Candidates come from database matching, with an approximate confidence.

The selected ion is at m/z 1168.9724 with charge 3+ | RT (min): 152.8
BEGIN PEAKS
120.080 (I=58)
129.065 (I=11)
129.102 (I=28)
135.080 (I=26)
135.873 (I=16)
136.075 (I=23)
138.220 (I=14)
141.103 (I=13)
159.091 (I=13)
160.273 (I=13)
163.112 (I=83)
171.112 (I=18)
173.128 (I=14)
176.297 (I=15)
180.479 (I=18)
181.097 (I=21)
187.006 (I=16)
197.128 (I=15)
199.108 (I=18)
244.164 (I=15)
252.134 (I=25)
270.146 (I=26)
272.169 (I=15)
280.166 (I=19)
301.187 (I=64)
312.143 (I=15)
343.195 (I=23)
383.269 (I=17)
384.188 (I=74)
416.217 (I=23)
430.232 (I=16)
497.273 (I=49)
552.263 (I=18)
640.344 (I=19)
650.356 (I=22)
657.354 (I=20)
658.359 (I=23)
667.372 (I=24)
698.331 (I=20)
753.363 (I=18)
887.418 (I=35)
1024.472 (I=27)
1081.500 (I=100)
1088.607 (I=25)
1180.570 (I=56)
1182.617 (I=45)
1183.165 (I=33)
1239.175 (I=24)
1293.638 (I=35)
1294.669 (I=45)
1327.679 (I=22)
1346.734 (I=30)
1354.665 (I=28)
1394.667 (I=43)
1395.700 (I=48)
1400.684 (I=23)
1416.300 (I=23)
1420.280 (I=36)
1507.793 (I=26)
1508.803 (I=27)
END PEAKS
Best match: VAPTANIFSQITSLVTLQLLTLVGHDDQLDGPK (high, 90%)
Error: +2.2 ppm
Intensity explained: 49%
From protein: Origin recognition complex subunit 5 (ORC5, O43913)
Position in protein: 374-406
Order taken from the database: V1-A2, P3-I7, F8-L19, Q28-L29, P32-K33
Explained peaks: {"y2": 244.164, "y3": 301.187, "y4": 416.217, "y6": 657.354, "y8": 887.418, "y9": 1024.472, "y10": 1081.500, "y11": 1180.570, "y12": 1293.638, "y13": 1394.667, "y14": 1507.793, "b2": 171.112, "b7": 667.372, "y1-H2O": 129.102, "b7-NH3": 650.356, "APT-H2O internal": 252.134, "APT internal": 270.146, "QIT internal": 343.195, "PTAN internal": 384.188, "SQIT internal": 430.232, "PTANI internal": 497.273, "imm. F": 120.080, "y14 isotope": 1508.803}

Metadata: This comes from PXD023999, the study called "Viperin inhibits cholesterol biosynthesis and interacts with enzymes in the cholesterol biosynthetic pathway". Organism of origin: Homo sapiens. Sample conditions: strain: HEK293T; material: cells; genotype: 3x-FLAG-viperin overexpression; treatment: anti-FLAG pull-down; extract: anti-FLAG immunoprecipitation. The digest was prepared with trypsin. Acquisition details: instrument Orbitrap Fusion, fragmentation HCD.